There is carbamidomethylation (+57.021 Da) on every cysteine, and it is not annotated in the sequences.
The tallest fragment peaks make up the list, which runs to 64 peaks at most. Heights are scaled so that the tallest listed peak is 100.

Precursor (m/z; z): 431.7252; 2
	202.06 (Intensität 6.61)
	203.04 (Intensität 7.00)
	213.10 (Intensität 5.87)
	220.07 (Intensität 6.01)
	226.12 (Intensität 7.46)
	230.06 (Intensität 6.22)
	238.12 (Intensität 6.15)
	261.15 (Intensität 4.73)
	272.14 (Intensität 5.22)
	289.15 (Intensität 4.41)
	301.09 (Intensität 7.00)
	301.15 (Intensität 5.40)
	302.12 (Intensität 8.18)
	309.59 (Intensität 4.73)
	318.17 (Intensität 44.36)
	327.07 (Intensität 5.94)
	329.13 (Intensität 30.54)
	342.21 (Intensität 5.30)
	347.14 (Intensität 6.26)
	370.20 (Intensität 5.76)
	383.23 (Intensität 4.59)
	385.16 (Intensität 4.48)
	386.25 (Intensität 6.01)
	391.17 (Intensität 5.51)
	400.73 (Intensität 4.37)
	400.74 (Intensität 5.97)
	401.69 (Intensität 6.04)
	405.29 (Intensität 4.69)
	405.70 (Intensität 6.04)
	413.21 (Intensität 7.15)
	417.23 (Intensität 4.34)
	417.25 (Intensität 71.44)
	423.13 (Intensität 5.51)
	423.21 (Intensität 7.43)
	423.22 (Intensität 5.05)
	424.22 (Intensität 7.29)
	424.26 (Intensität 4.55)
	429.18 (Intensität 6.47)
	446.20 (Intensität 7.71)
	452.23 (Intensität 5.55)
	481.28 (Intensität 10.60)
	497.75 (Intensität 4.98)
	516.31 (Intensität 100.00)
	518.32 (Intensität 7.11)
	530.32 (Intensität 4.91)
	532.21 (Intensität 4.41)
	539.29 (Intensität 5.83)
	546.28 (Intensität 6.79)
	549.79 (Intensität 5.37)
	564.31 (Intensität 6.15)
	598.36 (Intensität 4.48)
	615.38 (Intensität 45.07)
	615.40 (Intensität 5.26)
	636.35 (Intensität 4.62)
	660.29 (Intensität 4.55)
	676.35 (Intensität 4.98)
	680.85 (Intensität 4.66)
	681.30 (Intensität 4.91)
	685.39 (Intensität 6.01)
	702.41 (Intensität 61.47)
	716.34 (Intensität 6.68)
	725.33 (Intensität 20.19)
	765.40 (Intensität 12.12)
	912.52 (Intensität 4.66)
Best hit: CSVVVGNK
Probability correct: 99%
Elemental formula: C35H63N11O12S
Calculated mass: 861.4378 Da
Precursor mass error: -2.3 ppm
Order taken from the database: G6-N7
What each peak is: 220.07 [a2], 230.06 [b2-18], 301.15 [y3-17], 318.17 [y3], 329.13 [b3-18], 347.14 [b3], 417.25 [y4], 423.21 [precursor-17^2+], 446.20 [b4], 516.31 [y5], 598.36 [y6-17], 615.38 [y6], 685.39 [y7-17], 702.41 [y7], 716.34 [b7]

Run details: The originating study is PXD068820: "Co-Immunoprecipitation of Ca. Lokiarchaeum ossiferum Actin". The sample was taken from Candidatus Lokiarchaeum ossiferum. Experimental condition: material: formaldehyde-crosslinked cell lysate; treatment: anti-Lokiactin antibody pull-down; extract: immunoprecipitation, on-bead digest. Peptides were produced with trypsin as the protease. Spectrometer: timsTOF HT.